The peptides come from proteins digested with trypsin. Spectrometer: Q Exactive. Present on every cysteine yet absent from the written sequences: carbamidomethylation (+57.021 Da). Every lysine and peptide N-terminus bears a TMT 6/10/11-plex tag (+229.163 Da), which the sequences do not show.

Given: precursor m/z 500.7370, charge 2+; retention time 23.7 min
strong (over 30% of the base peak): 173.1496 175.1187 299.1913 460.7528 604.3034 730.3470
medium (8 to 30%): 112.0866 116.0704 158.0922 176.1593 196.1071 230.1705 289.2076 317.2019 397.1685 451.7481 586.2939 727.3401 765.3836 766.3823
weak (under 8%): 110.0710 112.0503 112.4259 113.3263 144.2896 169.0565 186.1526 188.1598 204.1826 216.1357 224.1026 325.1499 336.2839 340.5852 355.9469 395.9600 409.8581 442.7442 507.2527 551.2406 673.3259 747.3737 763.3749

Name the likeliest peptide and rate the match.
S(ph)PGSTSR (confidence 98%)

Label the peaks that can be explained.
| m/z | ion |
|---|---|
| 112.0866 | immonium R-NH3 |
| 158.0922 | y1-NH3 |
| 175.1187 | y1 |
| 230.1705 | tag ion |
| 397.1685 | b1 |
| 451.7481 | precursor-H3PO4 2+ |
| 507.2527 | y5 |
| 551.2406 | b3 |
| 586.2939 | y6-H2O |
| 604.3034 | y6 |

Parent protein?
Cyclin-dependent kinase 12 (CDK12, Q9NYV4), residues 265 to 271.

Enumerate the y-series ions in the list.
y1, y5 and y6.

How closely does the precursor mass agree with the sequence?
The calculated value is m/z 500.7367, and the resulting error is +0.5 ppm.

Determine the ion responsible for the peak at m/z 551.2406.
For m/z 551.2406, the assignment is b3: the first 3 residues (SPG), charge 1+.